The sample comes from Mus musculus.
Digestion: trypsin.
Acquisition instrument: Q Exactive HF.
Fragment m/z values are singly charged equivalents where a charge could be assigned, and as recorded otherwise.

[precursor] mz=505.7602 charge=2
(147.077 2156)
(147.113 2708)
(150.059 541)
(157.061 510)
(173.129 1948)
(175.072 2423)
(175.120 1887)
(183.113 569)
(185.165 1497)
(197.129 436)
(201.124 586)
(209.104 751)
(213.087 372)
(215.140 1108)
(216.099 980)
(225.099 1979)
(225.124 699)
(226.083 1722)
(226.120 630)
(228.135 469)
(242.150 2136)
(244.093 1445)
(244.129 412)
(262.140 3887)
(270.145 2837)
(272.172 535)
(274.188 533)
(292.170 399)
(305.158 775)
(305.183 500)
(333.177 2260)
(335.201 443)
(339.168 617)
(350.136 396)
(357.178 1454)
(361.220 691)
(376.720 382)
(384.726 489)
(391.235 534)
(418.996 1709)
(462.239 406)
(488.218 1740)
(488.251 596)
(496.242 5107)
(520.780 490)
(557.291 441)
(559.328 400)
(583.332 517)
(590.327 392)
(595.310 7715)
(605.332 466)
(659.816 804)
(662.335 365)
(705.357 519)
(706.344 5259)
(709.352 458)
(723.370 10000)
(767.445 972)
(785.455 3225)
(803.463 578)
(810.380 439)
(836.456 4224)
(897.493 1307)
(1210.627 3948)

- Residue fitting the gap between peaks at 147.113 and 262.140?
  The difference is 115.027, which corresponds to aspartate (D), residue mass 115.027.

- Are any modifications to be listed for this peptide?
  None to report.

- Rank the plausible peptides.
  SSIQVYADK
Estimated probability: 0.99

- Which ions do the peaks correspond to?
  723.37 y6
595.31 y5
706.34 y6-NH3
496.24 y4
836.46 y7
262.14 y2
270.15 b3-H2O
147.11 y1
175.07 b2
333.18 y3
147.08 a2
242.15 int. IQ
173.13 int. SI-CO
201.12 int. SI
183.11 int. SI-H2O
705.36 y6-H2O
157.06 b2-H2O
228.14 int. QV
244.13 y2-H2O
462.24 int. QVYA
350.14 int. YAD

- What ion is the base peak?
  The ion y6 accounts for m/z 723.370: the last 6 residues (QVYADK), charge 1+.